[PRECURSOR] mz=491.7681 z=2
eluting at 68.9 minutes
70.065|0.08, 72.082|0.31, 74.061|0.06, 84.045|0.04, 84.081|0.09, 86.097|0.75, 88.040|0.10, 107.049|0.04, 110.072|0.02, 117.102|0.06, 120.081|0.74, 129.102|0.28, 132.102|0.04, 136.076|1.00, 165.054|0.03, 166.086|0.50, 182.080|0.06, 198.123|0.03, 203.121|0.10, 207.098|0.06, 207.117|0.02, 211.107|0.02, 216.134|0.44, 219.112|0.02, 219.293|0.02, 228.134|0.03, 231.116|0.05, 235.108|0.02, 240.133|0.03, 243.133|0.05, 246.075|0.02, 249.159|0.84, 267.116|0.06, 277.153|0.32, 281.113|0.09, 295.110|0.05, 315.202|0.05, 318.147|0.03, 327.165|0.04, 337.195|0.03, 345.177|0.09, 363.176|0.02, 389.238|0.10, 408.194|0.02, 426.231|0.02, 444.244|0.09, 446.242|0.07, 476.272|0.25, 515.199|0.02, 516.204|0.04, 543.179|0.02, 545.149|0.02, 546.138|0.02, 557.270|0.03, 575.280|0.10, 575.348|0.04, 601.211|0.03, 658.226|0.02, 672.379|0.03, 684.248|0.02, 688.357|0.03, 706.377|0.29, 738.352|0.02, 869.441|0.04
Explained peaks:
m/z 72.082: V immonium
m/z 84.045: E-H2O immonium
m/z 84.081: K-NH3 immonium
m/z 86.097: L/I immonium
m/z 132.102: y(1)
m/z 136.076: Y immonium
m/z 198.123: int. SK-H2O
m/z 203.121: int. MV-CO
m/z 216.134: int. SK
m/z 231.116: int. MV
m/z 243.133: y(2)-H2O
m/z 249.159: a(2)
m/z 267.116: int. YM-CO
m/z 277.153: b(2)
m/z 295.110: int. YM
m/z 315.202: int. VSK
m/z 318.147: int. MVS
m/z 345.177: y(6)-NH3++
m/z 389.238: y(3)
m/z 408.194: b(3)
m/z 444.244: int. VSKE
m/z 446.242: int. MVSK
m/z 476.272: y(4)
m/z 706.377: y(6)
m/z 869.441: y(7)
Candidate sequences: {"LYMVSKEL": "firm, 99%"}
Modifications: none | Chemical formula: C45H75N9O13S | Precursor error: +1.2 ppm | Explained intensity: 64% | Backbone bonds with an ion: 6 of 7 | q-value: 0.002 | Residues the ladder does not order: K6-E7

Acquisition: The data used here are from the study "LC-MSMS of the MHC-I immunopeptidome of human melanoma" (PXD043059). Species: Homo sapiens. The sample: extract: MHC class I immunoprecipitated peptides. Enzyme: none (no digestion step). The instrument used was orbitrap.